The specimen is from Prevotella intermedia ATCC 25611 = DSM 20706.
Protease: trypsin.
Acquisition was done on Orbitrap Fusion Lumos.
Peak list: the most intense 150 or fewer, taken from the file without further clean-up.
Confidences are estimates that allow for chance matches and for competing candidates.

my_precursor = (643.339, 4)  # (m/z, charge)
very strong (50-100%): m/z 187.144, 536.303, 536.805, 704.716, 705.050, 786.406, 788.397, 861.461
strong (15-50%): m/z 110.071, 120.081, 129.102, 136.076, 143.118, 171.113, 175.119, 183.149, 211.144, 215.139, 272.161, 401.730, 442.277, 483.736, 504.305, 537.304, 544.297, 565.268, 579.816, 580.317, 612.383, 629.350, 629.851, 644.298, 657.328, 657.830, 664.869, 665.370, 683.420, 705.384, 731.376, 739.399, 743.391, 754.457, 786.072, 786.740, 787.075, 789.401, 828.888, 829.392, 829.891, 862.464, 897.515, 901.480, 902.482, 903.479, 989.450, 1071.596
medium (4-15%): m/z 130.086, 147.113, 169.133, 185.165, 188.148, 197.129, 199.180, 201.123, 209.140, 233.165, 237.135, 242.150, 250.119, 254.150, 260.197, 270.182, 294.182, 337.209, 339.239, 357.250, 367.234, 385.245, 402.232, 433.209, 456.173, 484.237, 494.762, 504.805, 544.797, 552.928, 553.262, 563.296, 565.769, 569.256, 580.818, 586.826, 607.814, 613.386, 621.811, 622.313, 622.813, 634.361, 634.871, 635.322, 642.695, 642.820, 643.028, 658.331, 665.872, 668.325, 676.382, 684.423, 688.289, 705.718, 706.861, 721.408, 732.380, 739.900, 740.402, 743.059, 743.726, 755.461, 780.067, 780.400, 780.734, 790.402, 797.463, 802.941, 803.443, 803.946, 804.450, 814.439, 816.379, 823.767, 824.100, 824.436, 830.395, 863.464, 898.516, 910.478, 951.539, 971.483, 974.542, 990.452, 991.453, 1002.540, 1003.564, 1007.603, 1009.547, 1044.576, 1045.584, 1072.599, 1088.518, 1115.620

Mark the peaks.
175.119 y1, 337.209 y6^2+, 401.730 y7^2+, 494.762 y9^2+, 544.297 y10^2+, 579.816 y11^2+, 629.350 y12^2+, 664.869 y13^2+, 721.408 y14^2+, 802.941 y15^2+, 704.716 y19^3+, 743.059 y20^3+, 786.072 y21^3+, 823.767 y22^3+, 215.139 b2, 483.736 b8^2+, 565.268 b9^2+, 621.811 b10^2+, 657.328 b11^2+, 706.861 b12^2+, 971.483 y9-NH3, 901.480 y17-NH3^2+, 197.129 b2-H2O, 187.144 a2, 242.150 internal AVA, 270.182 internal VAV, 442.277 internal ATLR, 110.071 imm(H), 136.076 imm(Y), 188.148 a2 M+1, 402.232 y7^2+ M+1, 484.237 b8^2+ M+1, 544.797 y10^2+ M+1, 565.769 b9^2+ M+1, 580.317 y11^2+ M+1, 580.818 y11^2+ M+2, 622.313 b10^2+ M+1, 622.813 b10^2+ M+2, 629.851 y12^2+ M+1, 657.830 b11^2+ M+1, 658.331 b11^2+ M+2, 665.370 y13^2+ M+1, 665.872 y13^2+ M+2, 705.050 y19^3+ M+1, 705.384 y19^3+ M+2, 705.718 y19^3+ M+3, 743.391 y20^3+ M+1, 743.726 y20^3+ M+2, 786.406 y21^3+ M+1, 786.740 y21^3+ M+2, 787.075 y21^3+ M+3, 803.443 y15^2+ M+1, 803.946 y15^2+ M+2, 804.450 y15^2+ M+3, 824.100 y22^3+ M+1, 824.436 y22^3+ M+2

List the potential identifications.
TLEDHRVDYLAVAVADEGATLRR [very high, 99%]
Probable co-eluting peptide: LTPIGQLM(+15.99)AGLR, charge 2, m/z 643.37; its peaks: 563.296 y5, 676.382 y6, 861.461 y8, 974.542 y9, 1071.596 y10